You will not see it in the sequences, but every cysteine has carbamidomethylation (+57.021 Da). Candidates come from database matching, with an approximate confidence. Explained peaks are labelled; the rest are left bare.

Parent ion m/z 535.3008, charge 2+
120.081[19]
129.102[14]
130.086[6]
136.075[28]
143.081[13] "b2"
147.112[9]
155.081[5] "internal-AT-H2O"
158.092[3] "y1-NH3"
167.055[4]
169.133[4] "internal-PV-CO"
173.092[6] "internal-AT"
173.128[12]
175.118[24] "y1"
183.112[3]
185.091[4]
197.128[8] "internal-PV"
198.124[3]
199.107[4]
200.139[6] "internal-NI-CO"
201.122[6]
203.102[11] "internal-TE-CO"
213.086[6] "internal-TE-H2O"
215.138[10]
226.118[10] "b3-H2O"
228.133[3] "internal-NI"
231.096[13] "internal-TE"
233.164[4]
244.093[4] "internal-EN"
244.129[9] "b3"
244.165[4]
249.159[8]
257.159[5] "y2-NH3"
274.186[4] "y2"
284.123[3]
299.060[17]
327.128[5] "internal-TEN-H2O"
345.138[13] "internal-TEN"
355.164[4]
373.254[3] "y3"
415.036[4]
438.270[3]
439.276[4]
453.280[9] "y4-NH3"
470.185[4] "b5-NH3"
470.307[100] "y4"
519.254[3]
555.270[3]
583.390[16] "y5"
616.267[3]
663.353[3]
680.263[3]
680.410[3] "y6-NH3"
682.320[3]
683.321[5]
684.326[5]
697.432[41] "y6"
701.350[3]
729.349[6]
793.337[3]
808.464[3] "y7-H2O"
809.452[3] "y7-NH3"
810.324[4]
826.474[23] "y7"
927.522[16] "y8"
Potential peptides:
* AATENIPVVR | 0.99
Molecular formula: C46H80N14O15
Error: -5.3 ppm
Explained intensity: 63%
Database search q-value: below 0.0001
Protein's organism: Mus musculus
Measured neutral mass: 1068.587 Da
Residues whose order the peaks leave open: none

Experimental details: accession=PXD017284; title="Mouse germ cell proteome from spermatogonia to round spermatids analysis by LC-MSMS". The sample material stems from Mus musculus. Sample details: material: male germ cells; fraction: fraction 1. The proteins were cleaved with trypsin. The instrument was Q Exactive HF, and the fragmentation method was HCD.